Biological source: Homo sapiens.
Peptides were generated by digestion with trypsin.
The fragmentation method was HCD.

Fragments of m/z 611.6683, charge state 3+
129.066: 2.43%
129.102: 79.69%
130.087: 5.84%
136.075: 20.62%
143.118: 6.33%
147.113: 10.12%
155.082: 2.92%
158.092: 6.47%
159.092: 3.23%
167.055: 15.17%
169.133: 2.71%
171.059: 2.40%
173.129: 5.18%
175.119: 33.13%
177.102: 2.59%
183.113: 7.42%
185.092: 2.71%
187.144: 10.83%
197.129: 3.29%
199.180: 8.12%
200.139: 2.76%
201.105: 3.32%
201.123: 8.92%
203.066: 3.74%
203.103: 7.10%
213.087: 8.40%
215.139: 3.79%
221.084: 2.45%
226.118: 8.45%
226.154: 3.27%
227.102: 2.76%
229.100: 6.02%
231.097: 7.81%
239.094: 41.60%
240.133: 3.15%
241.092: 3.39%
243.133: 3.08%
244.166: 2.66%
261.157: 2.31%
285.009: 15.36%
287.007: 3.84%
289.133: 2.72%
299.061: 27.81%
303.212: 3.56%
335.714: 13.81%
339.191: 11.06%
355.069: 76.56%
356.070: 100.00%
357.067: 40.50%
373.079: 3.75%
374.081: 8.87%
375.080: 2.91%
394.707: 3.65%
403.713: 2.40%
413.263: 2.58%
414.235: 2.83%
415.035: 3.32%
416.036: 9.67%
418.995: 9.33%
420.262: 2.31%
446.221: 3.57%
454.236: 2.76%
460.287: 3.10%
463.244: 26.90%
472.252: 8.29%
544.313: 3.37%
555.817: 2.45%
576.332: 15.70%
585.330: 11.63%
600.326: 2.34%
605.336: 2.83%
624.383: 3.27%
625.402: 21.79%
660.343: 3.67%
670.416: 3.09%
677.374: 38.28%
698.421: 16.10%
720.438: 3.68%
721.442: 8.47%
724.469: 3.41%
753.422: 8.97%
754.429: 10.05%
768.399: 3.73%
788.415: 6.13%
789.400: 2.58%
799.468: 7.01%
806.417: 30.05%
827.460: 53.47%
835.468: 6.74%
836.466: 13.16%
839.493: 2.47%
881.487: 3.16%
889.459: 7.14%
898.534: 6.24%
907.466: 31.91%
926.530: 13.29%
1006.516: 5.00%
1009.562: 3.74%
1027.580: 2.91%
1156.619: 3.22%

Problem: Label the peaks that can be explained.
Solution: 827.460 [b7] | 677.374 [y5] | 175.119 [y1] | 907.466 [y7] | 806.417 [y6] | 463.244 [y3] | 698.421 [b6] | 576.332 [y4] | 926.530 [b8] | 585.330 [b5] | 339.191 [y5++] | 472.252 [b4] | 889.459 [y7-H2O] | 799.468 [a7] | 158.092 [y1-NH3] | 898.534 [a8] | 788.415 [y6-H2O] | 203.066 [b2] | 1009.562 [b9-H2O] | 660.343 [y5-NH3] | 394.707 [y6-H2O++] | 446.221 [y3-NH3] | 303.212 [y2] | 544.313 [y13+++] | 1156.619 [b10] | 1027.580 [b9] | 414.235 [b7++] | 454.236 [y7++] | 403.713 [y6++]

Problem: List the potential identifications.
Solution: SDLRLIEVTETIC(+57.02)KR
Confidence in the match: high
Probably co-isolated: PRKIEEIKDFLLTAR/3 at m/z 610.36, with 460.287 [y4] | 624.383 [b5] | 720.438 [y6] | 753.422 [b6] | 835.468 [y7]